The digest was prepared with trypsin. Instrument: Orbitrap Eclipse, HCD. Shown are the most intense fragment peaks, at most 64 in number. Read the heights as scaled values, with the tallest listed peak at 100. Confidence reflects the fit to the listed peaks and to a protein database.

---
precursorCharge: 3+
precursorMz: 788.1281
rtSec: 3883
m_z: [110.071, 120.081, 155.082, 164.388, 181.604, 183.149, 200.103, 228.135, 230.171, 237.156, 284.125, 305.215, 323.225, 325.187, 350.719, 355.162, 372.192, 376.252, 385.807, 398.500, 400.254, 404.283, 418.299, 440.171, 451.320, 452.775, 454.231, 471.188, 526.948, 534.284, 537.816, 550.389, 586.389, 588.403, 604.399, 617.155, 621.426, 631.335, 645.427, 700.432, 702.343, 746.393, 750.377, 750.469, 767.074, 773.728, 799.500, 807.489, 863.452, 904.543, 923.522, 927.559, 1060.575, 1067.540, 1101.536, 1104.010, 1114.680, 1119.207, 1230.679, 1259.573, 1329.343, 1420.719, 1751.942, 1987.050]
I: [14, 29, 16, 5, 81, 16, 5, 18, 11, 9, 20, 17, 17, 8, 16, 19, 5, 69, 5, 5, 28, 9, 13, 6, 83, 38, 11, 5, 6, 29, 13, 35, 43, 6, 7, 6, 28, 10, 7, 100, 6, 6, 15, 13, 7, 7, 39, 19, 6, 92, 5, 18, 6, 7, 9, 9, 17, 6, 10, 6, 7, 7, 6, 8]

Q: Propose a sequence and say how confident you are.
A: [+304.2071]-APLNVQFSSPLPGEAVK[+304.2071] [99%]

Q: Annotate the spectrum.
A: b4 at 700.432; y6 at 904.543; y1 at 451.320; b1 at 376.252; b3 at 586.389; b5 at 799.500; y6++ at 452.775; y2 at 550.389; imm(F) at 120.081; y3 at 621.426; internal-PGE at 284.125; y5 at 807.489; internal-PGEA at 355.162; b6 at 927.559; internal-LN at 228.135; tag ion at 305.215; y8 at 1114.680; internal-PG at 155.082; y4 at 750.469; internal-PGEAV at 454.231; b9-H2O at 1230.679; internal-PLN at 325.187; y3-NH3 at 604.399